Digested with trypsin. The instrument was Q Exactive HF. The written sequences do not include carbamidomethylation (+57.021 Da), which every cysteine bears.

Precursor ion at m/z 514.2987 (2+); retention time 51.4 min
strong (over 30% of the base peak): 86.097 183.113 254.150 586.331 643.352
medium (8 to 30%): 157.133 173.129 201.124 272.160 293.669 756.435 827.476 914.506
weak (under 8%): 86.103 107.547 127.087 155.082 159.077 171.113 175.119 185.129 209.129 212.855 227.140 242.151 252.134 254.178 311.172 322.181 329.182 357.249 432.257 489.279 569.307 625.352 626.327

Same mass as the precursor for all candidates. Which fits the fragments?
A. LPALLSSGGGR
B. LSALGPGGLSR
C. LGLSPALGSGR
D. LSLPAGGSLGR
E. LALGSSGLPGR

B: LSALGPGGLSR. Matched ions (b and y): 2 for A, 12 for B, 5 for C, 6 for D and 5 for E.

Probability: 99%
Fragment ions:
- 643.352: y7
- 254.150: b3-H2O
- 586.331: y6
- 86.097: imm. L/I
- 183.113: b2-H2O
- 756.435: y8
- 272.160: b3
- 827.476: y9
- 914.506: y10
- 201.124: b2
- 173.129: a2
- 293.669: y6²⁺
- 157.133: AL-CO internal
- 329.182: SALG internal
- 489.279: y5
- 322.181: y7²⁺
- 626.327: y7-NH3
- 159.077: SA internal
- 175.119: y1
- 185.129: AL internal
- 432.257: y4
- 171.113: LG internal
- 127.087: GP-CO internal
- 242.151: ALG internal
- 155.082: GP internal
- 569.307: y6-NH3